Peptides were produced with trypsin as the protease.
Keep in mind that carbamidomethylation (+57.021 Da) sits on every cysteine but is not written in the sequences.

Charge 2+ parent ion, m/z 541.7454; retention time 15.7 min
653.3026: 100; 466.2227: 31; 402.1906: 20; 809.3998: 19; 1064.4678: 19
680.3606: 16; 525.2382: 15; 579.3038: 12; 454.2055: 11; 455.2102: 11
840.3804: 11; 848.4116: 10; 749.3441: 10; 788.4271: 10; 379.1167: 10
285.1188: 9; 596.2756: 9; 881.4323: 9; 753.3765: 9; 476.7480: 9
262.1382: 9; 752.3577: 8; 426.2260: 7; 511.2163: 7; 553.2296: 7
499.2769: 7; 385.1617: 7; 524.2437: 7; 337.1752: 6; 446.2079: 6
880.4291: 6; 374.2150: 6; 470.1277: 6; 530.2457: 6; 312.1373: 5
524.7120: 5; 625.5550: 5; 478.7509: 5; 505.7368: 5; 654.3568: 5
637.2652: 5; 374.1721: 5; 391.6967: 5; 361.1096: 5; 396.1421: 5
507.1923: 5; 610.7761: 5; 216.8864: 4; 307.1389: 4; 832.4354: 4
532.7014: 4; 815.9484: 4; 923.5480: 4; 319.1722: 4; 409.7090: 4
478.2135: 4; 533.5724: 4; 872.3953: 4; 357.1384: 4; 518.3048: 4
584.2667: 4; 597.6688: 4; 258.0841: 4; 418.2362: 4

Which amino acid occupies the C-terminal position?
Lysine, symbol K.

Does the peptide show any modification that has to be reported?
None.

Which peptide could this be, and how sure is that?
SDAGVGAAFCK
Match probability: 99%

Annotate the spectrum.
653.3026 is y6, 809.3998 is y8, 525.2382 is y4, 454.2055 is y3, 596.2756 is y5, 752.3577 is y7, 880.4291 is y9, 307.1389 is y2

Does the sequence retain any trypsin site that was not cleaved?
No.

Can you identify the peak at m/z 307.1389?
At m/z 307.1389: y2, corresponding to the last 2 residues (CK), charge 1+.

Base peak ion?
The peak at m/z 653.3026 is assigned to y6, which represents the last 6 residues (GAAFCK), charge 1+.

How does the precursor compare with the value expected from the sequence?
Theoretical m/z 541.7504; mass error -9.2 ppm.